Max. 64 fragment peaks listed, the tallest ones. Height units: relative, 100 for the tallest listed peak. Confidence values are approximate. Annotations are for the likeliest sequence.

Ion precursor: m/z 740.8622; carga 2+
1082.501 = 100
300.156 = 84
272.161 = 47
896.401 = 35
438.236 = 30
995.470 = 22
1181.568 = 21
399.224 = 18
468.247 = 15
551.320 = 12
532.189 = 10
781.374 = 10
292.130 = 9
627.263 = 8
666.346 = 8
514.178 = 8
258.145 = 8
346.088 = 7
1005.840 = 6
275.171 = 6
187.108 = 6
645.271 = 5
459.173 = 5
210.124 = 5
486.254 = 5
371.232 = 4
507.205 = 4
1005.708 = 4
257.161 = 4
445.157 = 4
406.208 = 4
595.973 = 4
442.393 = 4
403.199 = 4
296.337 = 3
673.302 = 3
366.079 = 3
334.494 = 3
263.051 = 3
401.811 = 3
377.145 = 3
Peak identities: 275.171: y2 +QK, 438.236: y3 +Y, 551.320: y4 +I, 666.346: y5 +D, 781.374: y6 +D, 896.401: y7 +D, 995.470: y8 +V, 1082.501: y9 +S, 1181.568: y10 +V, 300.156: b3 +[Formyl]-TGL, 399.224: b4 +V, 486.254: b5 +S, 257.161: y2-H2O, 258.145: y2-NH3, 468.247: b5-H2O, 272.161: a3, 371.232: a4, 187.108: internal-VS, 292.130: internal-YQ, 346.088: internal-DDD, 445.157: internal-VDDD, 459.173: internal-DDDI
First choice: [Formyl]-TGLVSVDDDIYQK
Confidence: 90%
Modifications: formylation on the N-terminus | Theoretical neutral mass: 1479.7093 Da | Precursor error: +0.4 ppm | Cleavages seen: 9 of 12 | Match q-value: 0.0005 | Protein: Acetyl-CoA carboxylase (ACC1, Q00955) | Location: 217-229 | Organism: Saccharomyces cerevisiae

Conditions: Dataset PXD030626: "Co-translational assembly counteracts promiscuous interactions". This one is from Saccharomyces cerevisiae. Sample details: material: affinity pull-down eluate. Proteolysis: trypsin. Spectra from Orbitrap Fusion Lumos. Multiply charged fragments may be listed at their singly charged m/z, since the data were charge-deconvoluted.